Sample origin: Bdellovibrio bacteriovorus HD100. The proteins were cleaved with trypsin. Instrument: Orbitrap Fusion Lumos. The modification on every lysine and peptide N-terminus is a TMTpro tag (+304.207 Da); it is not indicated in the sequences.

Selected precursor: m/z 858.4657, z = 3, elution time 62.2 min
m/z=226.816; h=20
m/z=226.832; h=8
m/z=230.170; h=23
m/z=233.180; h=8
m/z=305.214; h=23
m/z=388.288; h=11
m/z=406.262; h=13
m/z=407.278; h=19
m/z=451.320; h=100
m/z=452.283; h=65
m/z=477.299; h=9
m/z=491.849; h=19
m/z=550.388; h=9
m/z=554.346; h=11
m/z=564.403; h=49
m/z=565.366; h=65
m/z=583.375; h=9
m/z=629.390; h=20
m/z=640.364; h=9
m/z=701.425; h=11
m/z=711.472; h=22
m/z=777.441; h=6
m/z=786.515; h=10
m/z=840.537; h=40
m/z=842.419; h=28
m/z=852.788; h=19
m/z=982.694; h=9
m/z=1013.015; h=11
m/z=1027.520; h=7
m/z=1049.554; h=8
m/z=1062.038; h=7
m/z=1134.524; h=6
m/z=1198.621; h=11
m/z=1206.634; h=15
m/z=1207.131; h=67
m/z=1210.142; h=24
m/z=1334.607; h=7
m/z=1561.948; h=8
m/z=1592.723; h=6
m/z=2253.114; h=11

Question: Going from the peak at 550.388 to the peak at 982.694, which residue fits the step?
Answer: The residue mass of lysine (K) with a TMTpro tag is 432.302, which matches the gap of 432.306.

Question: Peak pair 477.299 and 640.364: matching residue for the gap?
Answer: The residue matching the gap of 163.065 is tyrosine (Y), residue mass 163.063.

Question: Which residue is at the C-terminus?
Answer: K, that is, lysine.

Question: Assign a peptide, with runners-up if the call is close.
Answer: TAYSDYEAEAADKVK [very strong]

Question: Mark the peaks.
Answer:
m/z 451.320: y1
m/z 550.388: y2
m/z 982.694: y3
m/z 491.849: y3++
m/z 406.262: b1
m/z 477.299: b2
m/z 640.364: b3
m/z 842.419: b5
m/z 1134.524: b7
m/z 1334.607: b9
m/z 1062.038: b14++
m/z 852.788: p-NH3+++
m/z 305.214: cleaved tag

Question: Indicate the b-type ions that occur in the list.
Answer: b1, b2, b3, b5, b7, b9 and b14.

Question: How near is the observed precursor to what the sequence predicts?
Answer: The theoretical value, m/z 858.4687, yields a relative error of -3.5 ppm.